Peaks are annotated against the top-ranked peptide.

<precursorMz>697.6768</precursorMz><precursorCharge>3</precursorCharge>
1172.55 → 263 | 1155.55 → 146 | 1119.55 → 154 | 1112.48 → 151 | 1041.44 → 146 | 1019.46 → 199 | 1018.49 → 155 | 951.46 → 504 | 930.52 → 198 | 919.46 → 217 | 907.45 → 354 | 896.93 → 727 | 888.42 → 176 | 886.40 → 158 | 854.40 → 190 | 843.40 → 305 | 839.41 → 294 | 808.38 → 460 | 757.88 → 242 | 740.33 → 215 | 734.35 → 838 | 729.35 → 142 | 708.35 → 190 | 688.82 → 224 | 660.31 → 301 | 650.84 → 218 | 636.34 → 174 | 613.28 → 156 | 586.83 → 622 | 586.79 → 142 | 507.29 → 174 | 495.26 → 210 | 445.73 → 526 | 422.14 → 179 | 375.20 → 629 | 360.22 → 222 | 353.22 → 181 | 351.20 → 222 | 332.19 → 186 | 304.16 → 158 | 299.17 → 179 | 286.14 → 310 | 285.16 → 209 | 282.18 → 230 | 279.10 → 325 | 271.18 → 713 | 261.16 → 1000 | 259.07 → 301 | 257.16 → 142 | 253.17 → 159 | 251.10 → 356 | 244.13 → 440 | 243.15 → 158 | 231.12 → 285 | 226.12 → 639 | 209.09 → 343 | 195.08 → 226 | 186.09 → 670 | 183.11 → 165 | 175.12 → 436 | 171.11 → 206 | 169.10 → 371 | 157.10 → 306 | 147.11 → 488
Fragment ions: y1 = 147.11; y2 = 261.16; y3 = 360.22; y4 = 507.29; y5 = 636.34; y7 = 808.38; y8 = 907.45; y10^2 = 586.79; y11^2 = 650.84; y12^2 = 708.35; y13^2 = 757.88; y14^2 = 839.41; y15^2 = 896.93; b3 = 186.09; b4 = 299.17; y2-18 = 243.15; y2-17 = 244.13; y9-17 = 1018.49; y10-17 = 1155.55; y15-17^2 = 888.42; a4 = 271.18; internal-QVG = 285.16; internal-GID = 286.14
Assignment: GAGIDYVDKHQVGDEFVNK (99%)
Modifications: none
From protein: AAA domain-containing protein (Cthe_3191, A3DKA7)
Location: 86-104
Organism: Acetivibrio thermocellus
Residues the ladder does not order: G1-G3, H10-Q11, G13-D14
Probable co-eluting peptide: QM(+15.99)YLNAYYGGAK (2+), giving y4 = 332.19; y5 = 495.26; y7 = 729.35; y8 = 843.40; y10 = 1119.55

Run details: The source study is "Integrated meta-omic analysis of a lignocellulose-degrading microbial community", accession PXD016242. Digestion: trypsin. Recorded with HCD fragmentation (instrument: Q Exactive).